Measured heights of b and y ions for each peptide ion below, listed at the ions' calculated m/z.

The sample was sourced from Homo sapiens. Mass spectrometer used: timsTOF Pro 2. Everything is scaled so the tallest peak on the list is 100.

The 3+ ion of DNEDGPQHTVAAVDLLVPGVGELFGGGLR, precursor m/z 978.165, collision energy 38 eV
497.697: 28 = b9++
579.817: 100 = y12++
618.268: 37 = b12++
629.351: 31 = y13++
667.802: 23 = b13++
725.316: 43 = b14++
781.858: 42 = b15++
838.400: 32 = b16++
849.483: 24 = y17++
887.934: 50 = b17++
905.484: 26 = y9
1004.552: 19 = y10
1014.505: 24 = b20++
1061.574: 10 = y11
1158.627: 71 = y12
1164.492: 46 = b11
1230.174: 32 = y25++
1257.695: 27 = y13
1334.597: 11 = b13
1449.624: 20 = b14

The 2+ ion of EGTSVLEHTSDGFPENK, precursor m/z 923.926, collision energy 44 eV
261.156: 81 = y2
375.151: 44 = b4
390.198: 73 = y3
487.251: 100 = y4
806.368: 90 = y7
853.405: 79 = b8
893.400: 48 = y8
1260.549: 18 = y11
1360.602: 27 = b13
1373.633: 85 = y12

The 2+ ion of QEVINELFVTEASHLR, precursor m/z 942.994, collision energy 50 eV
258.108: 65 = b2
357.177: 91 = b3
425.262: 65 = y3
470.261: 92 = b4
512.294: 52 = y4
583.331: 28 = y5
584.304: 15 = b5
712.374: 46 = y6
713.346: 59 = b6
813.421: 100 = y7
826.430: 27 = b7
912.490: 79 = y8
973.499: 43 = b8
1059.558: 83 = y9
1072.567: 39 = b9
1172.642: 34 = y10
1173.615: 49 = b10
1301.685: 29 = y11
1302.658: 41 = b11
1415.728: 61 = y12
1528.812: 11 = y13

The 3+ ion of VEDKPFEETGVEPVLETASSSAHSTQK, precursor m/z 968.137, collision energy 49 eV
344.145: 84 = b3
463.251: 36 = y4
472.240: 62 = b4
552.768: 37 = y11++
600.310: 53 = y5
680.817: 100 = b12++
758.379: 77 = y7
771.892: 79 = y15++
778.878: 66 = b14++
835.420: 92 = b15++
845.404: 62 = b7
845.411: 29 = y8
885.947: 38 = y17++
932.443: 53 = y9
974.447: 31 = b8
1003.480: 33 = y10
1075.494: 48 = b9
1104.528: 44 = y11
1216.085: 17 = y23++
1231.584: 62 = b11
1233.571: 53 = y12
1360.627: 66 = b12
1542.776: 23 = y15
1556.748: 15 = b14

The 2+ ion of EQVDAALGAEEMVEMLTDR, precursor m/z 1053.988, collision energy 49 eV
357.177: 55 = b3
391.194: 49 = y3
472.204: 65 = b4
504.278: 54 = y4
614.278: 66 = b6
635.318: 28 = y5
727.362: 64 = b7
764.361: 65 = y6
784.384: 100 = b8
855.421: 51 = b9
863.429: 37 = y7
1113.506: 28 = b11
1123.512: 42 = y9
1244.546: 47 = b12
1252.555: 38 = y10
1380.613: 48 = y12
1493.697: 13 = y13
1564.734: 20 = y14

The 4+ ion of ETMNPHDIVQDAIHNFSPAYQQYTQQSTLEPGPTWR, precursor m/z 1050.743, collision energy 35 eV
357.190: 27 = y6++
361.198: 35 = y2
559.299: 27 = y4
616.320: 39 = y5
636.323: 23 = y11++
700.352: 17 = y12++
713.373: 100 = y6
832.407: 37 = y14++
842.416: 22 = y7
938.404: 10 = b8
955.500: 34 = y8
1143.579: 8 = y10
1165.531: 9 = b10
1269.079: 40 = b22++
1271.638: 14 = y11
1350.611: 28 = b23++
1351.595: 21 = b12
1465.164: 27 = b25++

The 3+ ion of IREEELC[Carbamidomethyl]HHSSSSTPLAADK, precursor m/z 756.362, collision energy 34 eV
602.780: 100 = b9++
614.351: 73 = y6
715.398: 51 = y7
770.404: 59 = b6
776.844: 62 = b13++
930.435: 94 = b7
1063.527: 70 = y11
1067.494: 18 = b8

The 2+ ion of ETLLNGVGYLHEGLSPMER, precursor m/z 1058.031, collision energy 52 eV
344.182: 44 = b3
457.266: 65 = b4
532.255: 82 = y4
571.309: 65 = b5
619.287: 71 = y5
628.330: 54 = b6
727.398: 49 = b7
784.420: 59 = b8
789.392: 74 = y7
918.435: 93 = y8
1055.494: 53 = y9
1060.567: 100 = b10
1168.578: 13 = y10
1197.626: 42 = b11
1326.669: 39 = b12
1331.641: 40 = y11
1388.663: 30 = y12
1496.774: 37 = b14
1544.753: 34 = y14

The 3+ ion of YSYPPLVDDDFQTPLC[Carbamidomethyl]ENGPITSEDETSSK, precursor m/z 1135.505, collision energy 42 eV
321.177: 69 = y3
422.225: 33 = y4
625.791: 77 = y12++
666.294: 69 = y6
721.356: 85 = b6
820.424: 15 = b7
827.349: 98 = y15++
882.369: 65 = y8
932.417: 79 = y17++
935.451: 19 = b8
982.941: 80 = y18++
983.416: 93 = y9
1046.971: 85 = y19++
1193.553: 80 = y11
1250.575: 42 = y12
1293.045: 34 = y23++
1493.660: 100 = y14
1541.679: 40 = b13